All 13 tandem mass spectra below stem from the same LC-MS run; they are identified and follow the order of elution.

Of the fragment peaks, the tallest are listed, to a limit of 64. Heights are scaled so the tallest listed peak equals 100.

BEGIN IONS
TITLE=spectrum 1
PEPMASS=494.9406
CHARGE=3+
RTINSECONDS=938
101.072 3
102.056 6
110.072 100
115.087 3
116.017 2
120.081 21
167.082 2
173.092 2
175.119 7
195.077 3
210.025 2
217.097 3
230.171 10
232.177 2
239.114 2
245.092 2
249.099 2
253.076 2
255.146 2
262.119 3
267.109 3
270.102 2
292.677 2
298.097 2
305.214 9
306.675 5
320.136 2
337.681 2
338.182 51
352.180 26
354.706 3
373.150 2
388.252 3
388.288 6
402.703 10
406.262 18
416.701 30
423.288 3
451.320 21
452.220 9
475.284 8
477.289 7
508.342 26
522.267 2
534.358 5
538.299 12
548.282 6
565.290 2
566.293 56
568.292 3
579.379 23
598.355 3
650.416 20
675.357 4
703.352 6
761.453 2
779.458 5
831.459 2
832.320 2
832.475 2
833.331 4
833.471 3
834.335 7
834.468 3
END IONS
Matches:
- [+304.2071]-TC[+57.0215]HEAAGK[+304.2071] isolated at M+1: near certain, 99%
Monoisotopic mass: 1480.7953 Da
Interpreted peaks: immonium H = 110.072 | b2 = 566.293 | b4²⁺ = 416.701 | y2 = 508.342 | b3²⁺ = 352.180 | y3 = 579.379 | y1 = 451.320 | y4 = 650.416 | b1 = 406.262 | a2 = 538.299 | tag ion = 305.214 | b5²⁺ = 452.220 | b3 = 703.352 | immonium E = 102.056 | b2-H2O = 548.282 | y5 = 779.458 | a3 = 675.357 | internal-HE = 267.109 | internal-C[+57.0215]H = 298.097 | internal-C[+57.0215]H-CO = 270.102 | y5-H2O = 761.453 | internal-HE-CO = 239.114 | internal-HE-H2O = 249.099

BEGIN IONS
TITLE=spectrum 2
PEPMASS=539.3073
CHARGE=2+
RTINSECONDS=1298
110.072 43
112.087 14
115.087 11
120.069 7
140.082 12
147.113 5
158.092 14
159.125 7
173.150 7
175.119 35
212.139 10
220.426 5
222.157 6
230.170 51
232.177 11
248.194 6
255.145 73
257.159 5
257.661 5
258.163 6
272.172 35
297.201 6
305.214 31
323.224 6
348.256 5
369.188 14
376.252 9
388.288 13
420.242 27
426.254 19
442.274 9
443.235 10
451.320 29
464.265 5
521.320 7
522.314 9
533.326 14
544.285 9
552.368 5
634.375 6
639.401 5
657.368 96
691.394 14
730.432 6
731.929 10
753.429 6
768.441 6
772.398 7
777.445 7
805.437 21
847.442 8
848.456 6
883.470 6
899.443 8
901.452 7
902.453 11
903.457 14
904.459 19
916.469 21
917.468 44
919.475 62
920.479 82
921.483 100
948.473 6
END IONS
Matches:
- [+304.2071]-DITGNPR isolated at M+1: near certain, 99%
Monoisotopic mass: 1075.5947 Da
Interpreted peaks: y6 = 657.368 | y2-NH3 = 255.145 | y1 = 175.119 | y2 = 272.172 | tag ion = 305.214 | b1 = 420.242 | b5 = 805.437 | y1-NH3 = 158.092 | immonium R-NH3 = 112.087 | y3-NH3 = 369.188 | b4 = 691.394 | b2 = 533.326 | y4 = 443.235 | y5 = 544.285 | a5 = 777.445 | b3 = 634.375

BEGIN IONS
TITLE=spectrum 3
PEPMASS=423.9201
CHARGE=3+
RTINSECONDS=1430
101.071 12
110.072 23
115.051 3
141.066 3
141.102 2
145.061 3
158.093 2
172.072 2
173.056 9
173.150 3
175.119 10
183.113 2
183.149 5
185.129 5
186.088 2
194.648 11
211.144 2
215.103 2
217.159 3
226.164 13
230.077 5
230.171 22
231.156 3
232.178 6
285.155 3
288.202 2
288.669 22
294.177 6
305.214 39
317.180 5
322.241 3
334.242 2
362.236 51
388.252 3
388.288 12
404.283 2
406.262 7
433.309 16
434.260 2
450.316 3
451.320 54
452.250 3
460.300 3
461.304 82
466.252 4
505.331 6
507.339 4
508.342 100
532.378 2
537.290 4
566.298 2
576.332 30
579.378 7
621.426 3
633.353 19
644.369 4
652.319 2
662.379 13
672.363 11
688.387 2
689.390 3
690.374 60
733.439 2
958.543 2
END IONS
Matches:
- [+304.2071]-GVDGGAGK[+304.2071] isolated at M+1: near certain, 99%
Monoisotopic mass: 1267.7381 Da
Interpreted peaks: y2 = 508.342 | b2 = 461.304 | b5 = 690.374 | y1 = 451.320 | b1 = 362.236 | tag ion = 305.214 | b3 = 576.332 | b4 = 633.353 | a2 = 433.309 | a5 = 662.379 | y1²⁺ = 226.164 | b5-H2O = 672.363 | internal-DG = 173.056 | y3 = 579.378 | internal-DGG = 230.077 | internal-DG-CO = 145.061 | internal-GG = 115.051 | internal-VD = 215.103 | internal-GGA = 186.088 | a1 = 334.242

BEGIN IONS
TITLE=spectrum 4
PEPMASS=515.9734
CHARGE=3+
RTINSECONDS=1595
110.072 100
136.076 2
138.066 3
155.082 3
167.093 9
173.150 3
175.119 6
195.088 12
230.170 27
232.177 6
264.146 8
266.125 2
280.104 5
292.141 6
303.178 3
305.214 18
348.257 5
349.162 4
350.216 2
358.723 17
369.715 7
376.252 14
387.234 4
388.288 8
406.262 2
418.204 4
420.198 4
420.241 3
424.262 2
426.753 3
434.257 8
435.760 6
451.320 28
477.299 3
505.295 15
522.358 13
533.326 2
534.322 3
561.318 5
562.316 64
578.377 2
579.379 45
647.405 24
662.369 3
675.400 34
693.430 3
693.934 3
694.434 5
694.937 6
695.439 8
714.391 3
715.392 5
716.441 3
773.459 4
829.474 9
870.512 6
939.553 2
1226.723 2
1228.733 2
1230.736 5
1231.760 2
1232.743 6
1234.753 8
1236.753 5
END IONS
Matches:
- [+304.2071]-AEGIPGHGAK[+304.2071] isolated at M+1: near certain, 99%
Monoisotopic mass: 1543.8968 Da
Interpreted peaks: immonium H = 110.072 | b3 = 562.316 | y3 = 579.379 | b4 = 675.400 | y1 = 451.320 | a4 = 647.405 | tag ion = 305.214 | y4²⁺ = 358.723 | b2 = 505.295 | b1 = 376.252 | y2 = 522.358 | internal-GH = 195.088 | b6 = 829.474 | internal-GH-CO = 167.093 | y6²⁺ = 435.760 | y6 = 870.512 | internal-PGH = 292.141 | a1 = 348.257 | y5 = 773.459 | internal-PGHGA = 420.198 | internal-PGHG = 349.162 | y5²⁺ = 387.234 | internal-PG = 155.082 | y4 = 716.441 | a3 = 534.322 | a2 = 477.299 | internal-HGA = 266.125

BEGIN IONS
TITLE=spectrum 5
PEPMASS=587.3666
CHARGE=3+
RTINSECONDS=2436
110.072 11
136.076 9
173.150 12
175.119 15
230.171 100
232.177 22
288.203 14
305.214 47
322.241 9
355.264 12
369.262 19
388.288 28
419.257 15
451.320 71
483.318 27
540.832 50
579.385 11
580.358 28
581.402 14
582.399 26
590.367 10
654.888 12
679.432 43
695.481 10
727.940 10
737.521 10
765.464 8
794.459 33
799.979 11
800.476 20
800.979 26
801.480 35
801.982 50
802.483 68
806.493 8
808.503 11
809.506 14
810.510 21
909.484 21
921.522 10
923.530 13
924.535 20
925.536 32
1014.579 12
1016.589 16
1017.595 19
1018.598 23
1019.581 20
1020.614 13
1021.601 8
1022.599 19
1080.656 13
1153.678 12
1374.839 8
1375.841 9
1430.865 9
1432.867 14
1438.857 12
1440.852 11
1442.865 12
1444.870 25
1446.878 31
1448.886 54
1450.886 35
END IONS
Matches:
- [+304.2071]-K[+304.2071]IDDVEK[+304.2071] isolated at M+1: near certain, 99%
Monoisotopic mass: 1758.0709 Da
Interpreted peaks: y1 = 451.320 | b4²⁺ = 540.832 | tag ion = 305.214 | y3 = 679.432 | y4 = 794.459 | y2 = 580.358 | b3²⁺ = 483.318 | y5 = 909.484 | b1²⁺ = 369.262 | b4 = 1080.656 | b6²⁺ = 654.888 | b5²⁺ = 590.367 | b1 = 737.521

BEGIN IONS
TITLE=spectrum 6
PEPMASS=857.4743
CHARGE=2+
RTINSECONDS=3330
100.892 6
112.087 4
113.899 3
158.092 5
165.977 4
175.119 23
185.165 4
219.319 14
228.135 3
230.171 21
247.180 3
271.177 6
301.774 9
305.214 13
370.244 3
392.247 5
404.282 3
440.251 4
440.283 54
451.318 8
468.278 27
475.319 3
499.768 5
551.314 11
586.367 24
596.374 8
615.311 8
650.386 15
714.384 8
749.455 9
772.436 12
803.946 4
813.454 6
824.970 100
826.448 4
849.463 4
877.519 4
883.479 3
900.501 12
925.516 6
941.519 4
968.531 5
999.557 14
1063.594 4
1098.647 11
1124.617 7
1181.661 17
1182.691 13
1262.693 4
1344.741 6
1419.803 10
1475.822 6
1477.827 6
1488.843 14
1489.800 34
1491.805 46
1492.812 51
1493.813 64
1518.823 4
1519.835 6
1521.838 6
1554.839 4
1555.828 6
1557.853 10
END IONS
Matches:
- [+304.2071]-YM[+15.9949]VVQGEAGAVIR isolated at M+1: near certain, 99%
Monoisotopic mass: 1711.9252 Da
Interpreted peaks: precursor-CH4SO²⁺ = 824.970 | a1 = 440.283 | b1 = 468.278 | y6 = 586.367 | y1 = 175.119 | y12-CH4SO = 1181.661 | b3-CH4SO = 650.386 | y10 = 999.557 | tag ion = 305.214 | y9 = 900.501 | y8 = 772.436 | y11 = 1098.647 | b2-CH4SO = 551.314 | b4-CH4SO = 749.455 | b3 = 714.384 | b2 = 615.311 | b4 = 813.454 | y2-NH3 = 271.177 | y1-NH3 = 158.092 | b5 = 941.519 | b5-CH4SO = 877.519 | immonium R-NH3 = 112.087 | y9-NH3 = 883.479 | y3-NH3 = 370.244 | internal-GAV = 228.135

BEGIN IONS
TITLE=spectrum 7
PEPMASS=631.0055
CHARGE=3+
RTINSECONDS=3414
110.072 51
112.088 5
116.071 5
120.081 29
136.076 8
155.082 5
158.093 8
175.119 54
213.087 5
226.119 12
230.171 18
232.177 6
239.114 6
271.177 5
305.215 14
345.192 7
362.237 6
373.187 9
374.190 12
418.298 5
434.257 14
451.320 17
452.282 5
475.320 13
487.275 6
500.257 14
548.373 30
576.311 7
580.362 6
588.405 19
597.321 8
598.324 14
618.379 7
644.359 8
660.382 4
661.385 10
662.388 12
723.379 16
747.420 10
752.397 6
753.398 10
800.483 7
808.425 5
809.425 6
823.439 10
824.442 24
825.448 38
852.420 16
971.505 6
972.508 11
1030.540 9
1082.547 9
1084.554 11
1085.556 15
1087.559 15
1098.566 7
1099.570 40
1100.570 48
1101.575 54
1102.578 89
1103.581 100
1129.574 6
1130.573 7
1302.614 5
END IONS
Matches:
- [+304.2071]-GLLPDTHEFSATAAR isolated at M+1: near certain, 99%
Monoisotopic mass: 1888.9968 Da
Interpreted peaks: y1 = 175.119 | immonium H = 110.072 | immonium F = 120.081 | b3 = 588.405 | y8 = 852.420 | y7 = 723.379 | tag ion = 305.215 | b2 = 475.320 | y1-NH3 = 158.093 | b5 = 800.483 | y6 = 576.311 | b1 = 362.237 | y12 = 1302.614 | immonium R-NH3 = 112.088

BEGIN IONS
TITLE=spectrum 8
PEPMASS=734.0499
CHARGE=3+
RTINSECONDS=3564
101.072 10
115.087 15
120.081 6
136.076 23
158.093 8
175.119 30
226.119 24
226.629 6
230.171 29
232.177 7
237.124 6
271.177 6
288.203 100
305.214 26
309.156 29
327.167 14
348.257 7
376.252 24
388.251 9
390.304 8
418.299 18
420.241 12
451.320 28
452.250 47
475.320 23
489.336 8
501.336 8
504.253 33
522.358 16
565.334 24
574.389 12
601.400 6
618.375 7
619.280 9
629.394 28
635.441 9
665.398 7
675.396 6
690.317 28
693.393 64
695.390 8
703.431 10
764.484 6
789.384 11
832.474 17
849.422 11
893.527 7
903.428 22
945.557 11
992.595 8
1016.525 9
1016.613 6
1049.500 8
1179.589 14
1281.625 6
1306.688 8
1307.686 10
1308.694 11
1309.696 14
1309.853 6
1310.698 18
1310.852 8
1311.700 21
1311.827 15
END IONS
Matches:
- [+304.2071]-M[+15.9949]IQPQTYLNVADNSGAR isolated at M+2: near certain, 99%
Monoisotopic mass: 2197.1122 Da
Interpreted peaks: b3 = 693.393 | b1 = 452.250 | y5 = 504.253 | y1 = 175.119 | internal-PQT-H2O = 309.156 | y7 = 690.317 | b3-CH4SO = 629.394 | tag ion = 305.214 | b2 = 565.334 | immonium Y = 136.076 | y9 = 903.428 | internal-PQT = 327.167 | y8 = 789.384 | immonium Q = 101.072 | y6 = 619.280 | b2-CH4SO = 501.336 | y1-NH3 = 158.093 | a3 = 665.398

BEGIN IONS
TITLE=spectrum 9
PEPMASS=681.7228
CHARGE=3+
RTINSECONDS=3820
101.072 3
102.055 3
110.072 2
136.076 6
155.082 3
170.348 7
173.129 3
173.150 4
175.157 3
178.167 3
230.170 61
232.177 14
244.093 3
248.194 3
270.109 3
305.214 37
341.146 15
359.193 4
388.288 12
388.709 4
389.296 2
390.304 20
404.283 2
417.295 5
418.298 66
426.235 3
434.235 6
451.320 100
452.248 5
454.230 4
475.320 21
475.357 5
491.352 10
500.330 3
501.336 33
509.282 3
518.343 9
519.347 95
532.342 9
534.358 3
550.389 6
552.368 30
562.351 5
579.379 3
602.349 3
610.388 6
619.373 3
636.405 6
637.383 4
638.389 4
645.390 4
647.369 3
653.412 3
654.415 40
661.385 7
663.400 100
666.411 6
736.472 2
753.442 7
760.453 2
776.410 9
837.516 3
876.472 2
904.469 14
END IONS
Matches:
- [+304.2071]-LNEDQLASLSSQK[+304.2071] isolated at M+2: near certain, 99%
Monoisotopic mass: 2040.1348 Da
Interpreted peaks: y1 = 451.320 | b1 = 418.298 | tag ion = 305.214 | a1 = 390.304 | b5 = 904.469 | b4 = 776.410 | b2 = 532.342 | b3 = 661.385 | y4 = 753.442 | y3 = 666.411 | y2-NH3 = 562.351 | internal-ASLS = 359.193 | y2 = 579.379 | immonium Q = 101.072 | immonium E = 102.055 | a5 = 876.472

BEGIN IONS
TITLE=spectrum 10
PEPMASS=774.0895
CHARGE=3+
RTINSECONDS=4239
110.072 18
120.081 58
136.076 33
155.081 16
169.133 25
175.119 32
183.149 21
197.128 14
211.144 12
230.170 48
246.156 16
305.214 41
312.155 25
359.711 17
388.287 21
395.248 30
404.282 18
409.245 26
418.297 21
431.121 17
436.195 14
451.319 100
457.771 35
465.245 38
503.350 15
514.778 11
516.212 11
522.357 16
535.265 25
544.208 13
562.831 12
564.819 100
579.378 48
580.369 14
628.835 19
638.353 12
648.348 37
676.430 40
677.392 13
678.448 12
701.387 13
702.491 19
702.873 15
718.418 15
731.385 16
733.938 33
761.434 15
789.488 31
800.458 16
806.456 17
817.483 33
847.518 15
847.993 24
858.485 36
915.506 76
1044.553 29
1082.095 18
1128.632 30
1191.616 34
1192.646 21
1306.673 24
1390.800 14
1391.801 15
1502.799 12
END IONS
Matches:
- [+304.2071]-RGEAVPVDFEGPILVC[+57.0215]TR isolated at M+1: near certain, 99%
Monoisotopic mass: 2318.2377 Da
Interpreted peaks: b8²⁺ = 564.819 | y8 = 915.506 | immonium F = 120.081 | tag ion = 305.214 | y5 = 648.348 | y7 = 858.485 | b6²⁺ = 457.771 | y10 = 1191.616 | b5 = 817.483 | y1 = 175.119 | a5 = 789.488 | b8 = 1128.632 | y9 = 1044.553 | b5²⁺ = 409.245 | internal-PVD = 312.155 | internal-VP-CO = 169.133 | y4 = 535.265 | internal-PI-CO = 183.149 | b4²⁺ = 359.711 | b5-NH3 = 800.458 | b11²⁺ = 731.385 | internal-GP = 155.081 | b10²⁺ = 702.873 | y6 = 761.434 | b4 = 718.418 | internal-VP = 197.128 | y3 = 436.195 | b4-NH3 = 701.387 | internal-PI = 211.144 | b9²⁺ = 638.353

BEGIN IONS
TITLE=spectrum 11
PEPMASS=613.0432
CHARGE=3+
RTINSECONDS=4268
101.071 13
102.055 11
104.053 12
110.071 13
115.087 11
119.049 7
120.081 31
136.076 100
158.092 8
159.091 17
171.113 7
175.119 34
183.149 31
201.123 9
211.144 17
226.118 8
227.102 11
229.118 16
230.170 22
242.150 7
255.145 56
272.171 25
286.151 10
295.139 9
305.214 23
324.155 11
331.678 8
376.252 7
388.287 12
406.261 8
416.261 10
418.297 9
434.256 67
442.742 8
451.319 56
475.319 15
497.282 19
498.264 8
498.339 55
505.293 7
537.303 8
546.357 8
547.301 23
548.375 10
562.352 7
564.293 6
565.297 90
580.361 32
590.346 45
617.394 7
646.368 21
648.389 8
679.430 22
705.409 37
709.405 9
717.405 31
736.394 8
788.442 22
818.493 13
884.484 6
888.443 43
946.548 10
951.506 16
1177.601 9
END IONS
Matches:
- [+304.2071]-ELTGLQPIVEK[+304.2071] isolated at M+2: near certain, 99%
Monoisotopic mass: 1834.1061 Da
Interpreted peaks: b1 = 434.256 | y1 = 451.319 | b4 = 705.409 | y2 = 580.361 | tag ion = 305.214 | y3 = 679.430 | immonium Q = 101.071 | b5 = 818.493 | immonium E = 102.055 | b6 = 946.548 | a1 = 406.261 | b3 = 648.389 | y2-H2O = 562.352

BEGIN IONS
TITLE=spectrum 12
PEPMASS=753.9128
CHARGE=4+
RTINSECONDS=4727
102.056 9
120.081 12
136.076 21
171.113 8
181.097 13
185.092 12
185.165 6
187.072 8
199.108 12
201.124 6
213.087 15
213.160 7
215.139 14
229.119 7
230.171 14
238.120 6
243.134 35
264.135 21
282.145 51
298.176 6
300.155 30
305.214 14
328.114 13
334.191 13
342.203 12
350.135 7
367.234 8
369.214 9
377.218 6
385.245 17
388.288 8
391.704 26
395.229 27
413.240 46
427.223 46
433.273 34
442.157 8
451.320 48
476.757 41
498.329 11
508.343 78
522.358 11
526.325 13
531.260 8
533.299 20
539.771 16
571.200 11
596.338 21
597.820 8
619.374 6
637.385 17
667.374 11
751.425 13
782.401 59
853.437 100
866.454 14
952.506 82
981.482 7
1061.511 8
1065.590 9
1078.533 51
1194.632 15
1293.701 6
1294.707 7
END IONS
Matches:
- [+304.2071]-QYADAVIEVLPTTLIPDDNEGK[+304.2071] isolated at M+3: near certain, 99%
Monoisotopic mass: 3008.6203 Da
Interpreted peaks: b5 = 853.437 | b6 = 952.506 | y2 = 508.343 | b4 = 782.401 | internal-PTT-H2O = 282.145 | y7 = 1078.533 | y1 = 451.320 | internal-AVIE = 413.240 | internal-IE = 243.134 | b1 = 433.273 | internal-PTT = 300.155 | immonium Y = 136.076 | b2 = 596.338 | y3 = 637.385 | y7²⁺ = 539.771 | internal-PD = 213.087 | b8 = 1194.632 | internal-TL = 215.139 | tag ion = 305.214 | y5 = 866.454 | y4 = 751.425 | internal-PDD = 328.114 | internal-PT-H2O = 181.097 | internal-PTTLI = 526.325 | internal-PD-CO = 185.092 | internal-VIE = 342.203 | internal-PT = 199.108 | b3 = 667.374 | internal-PDDNE = 571.200 | b7 = 1065.590 | immonium E = 102.056 | internal-AV = 171.113 | internal-PDDN = 442.157 | y7-NH3 = 1061.511 | y7-NH3²⁺ = 531.260 | internal-AD = 187.072 | internal-EV = 229.119 | internal-YAD = 350.135 | internal-VI = 213.160 | y6 = 981.482 | b9 isotope = 1294.707 | internal-EV-CO = 201.124 | internal-VI-CO = 185.165 | b9 = 1293.701 | y3-H2O = 619.374

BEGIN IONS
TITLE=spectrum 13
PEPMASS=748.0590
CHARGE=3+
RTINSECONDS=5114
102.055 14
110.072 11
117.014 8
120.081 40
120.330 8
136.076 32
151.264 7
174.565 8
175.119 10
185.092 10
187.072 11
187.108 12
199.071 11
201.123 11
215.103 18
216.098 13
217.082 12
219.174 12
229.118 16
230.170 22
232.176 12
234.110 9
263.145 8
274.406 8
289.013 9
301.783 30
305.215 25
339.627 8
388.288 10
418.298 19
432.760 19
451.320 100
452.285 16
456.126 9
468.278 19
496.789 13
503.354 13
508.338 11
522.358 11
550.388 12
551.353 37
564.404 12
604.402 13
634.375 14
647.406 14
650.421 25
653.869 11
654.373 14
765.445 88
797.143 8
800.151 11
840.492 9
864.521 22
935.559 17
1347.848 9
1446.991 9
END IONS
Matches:
- [+304.2071]-FVVDVAGSNLVEEAATTTN isolated at M+1: very likely, 90%
Monoisotopic mass: 2240.1497 Da
Interpreted peaks: b4 = 765.445 | immonium F = 120.081 | b2 = 551.353 | tag ion = 305.215 | b3 = 650.421 | b5 = 864.521 | b6 = 935.559 | b1 = 452.285 | immonium E = 102.055 | y2-H2O = 216.098 | y2-NH3 = 217.082 | y2 = 234.110

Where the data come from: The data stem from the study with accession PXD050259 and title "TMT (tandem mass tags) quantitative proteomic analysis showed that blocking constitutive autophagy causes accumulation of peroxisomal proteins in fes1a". Sample source (organism): Arabidopsis thaliana. The sample: material: seedlings; medium: MS solid medium. The digest was prepared with trypsin. Instrument used: Q Exactive HF. Fragmentation used: HCD.